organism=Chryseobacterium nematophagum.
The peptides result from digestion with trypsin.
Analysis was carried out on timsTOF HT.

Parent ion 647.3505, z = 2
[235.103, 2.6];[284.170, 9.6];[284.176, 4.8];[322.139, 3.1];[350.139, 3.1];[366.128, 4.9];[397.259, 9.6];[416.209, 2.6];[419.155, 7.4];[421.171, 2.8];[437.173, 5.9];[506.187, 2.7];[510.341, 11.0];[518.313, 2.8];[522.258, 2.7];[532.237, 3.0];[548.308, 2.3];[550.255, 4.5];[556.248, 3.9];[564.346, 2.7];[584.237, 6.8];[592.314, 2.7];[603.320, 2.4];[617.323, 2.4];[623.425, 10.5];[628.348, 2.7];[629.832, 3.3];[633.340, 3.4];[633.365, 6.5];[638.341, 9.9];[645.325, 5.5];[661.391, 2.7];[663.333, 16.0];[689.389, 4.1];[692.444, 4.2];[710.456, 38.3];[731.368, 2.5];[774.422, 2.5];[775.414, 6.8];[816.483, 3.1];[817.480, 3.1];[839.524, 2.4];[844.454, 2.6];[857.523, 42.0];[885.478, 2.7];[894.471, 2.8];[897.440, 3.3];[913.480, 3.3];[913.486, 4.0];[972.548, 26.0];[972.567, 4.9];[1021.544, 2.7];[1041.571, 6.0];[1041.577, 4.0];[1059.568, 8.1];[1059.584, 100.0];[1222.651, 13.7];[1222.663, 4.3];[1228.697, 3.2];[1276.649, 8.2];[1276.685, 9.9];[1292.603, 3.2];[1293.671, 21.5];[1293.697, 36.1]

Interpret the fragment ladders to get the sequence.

The precursor is at m/z 647.3505, its charge is 2+, and its neutral mass is 1292.686 Da.

y-ion ladder, read starting at the C-terminus, from H2O plus a proton (19.018):
y2 284.170: +265.152 = a gap, perhaps H + K
y3 397.259: +113.089 = L/I
y4 510.341: +113.082 = L/I
y5 623.425: +113.084 = L/I
y6 710.456: +87.031 = S
y7 857.523: +147.067 = F
y8 972.548: +115.025 = D
y9 1059.584: +87.036 = S
y10 1222.651: +163.067 = Y
Beyond the last y ion, up to the whole peptide (MH+): 71.04 = A

For the b series, read from the N-terminus and start from a proton (1.007):
b2 235.103: +234.096 = a gap, perhaps A + Y, or F + S, or H + P
b3 322.139: +87.036 = S
b4 437.173: +115.034 = D
b5 584.237: +147.064 = F
b? 897.440: +313.203 = residues left unassigned
What is left from the last b ion to MH+ less water: 378.24 = residues left unassigned

So far the sequence reads AYSDFSLLL[265.152 Da], with masses in place of the unread parts. L = Leu or Ile.

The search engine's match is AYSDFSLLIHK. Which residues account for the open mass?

Gap 265.152 -> HK (265.154)
Total: 1292.676 Da calculated, 1292.686 Da from the precursor.

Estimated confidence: high
Peak assignments: {"b2": 235.103, "y2": 284.170, "b3": 322.139, "YSD internal": 366.128, "y3": 397.259, "b4-H2O": 419.155, "b4": 437.173, "y4": 510.341, "b5": 584.237, "y10-NH3²⁺": 603.320, "y5": 623.425, "parent-H2O²⁺": 638.341, "y6-H2O": 692.444, "y6": 710.456, "y7-H2O": 839.524, "y7": 857.523, "b8": 897.440, "y8": 972.548, "y9-H2O": 1041.571, "y9": 1059.584, "y10": 1222.651}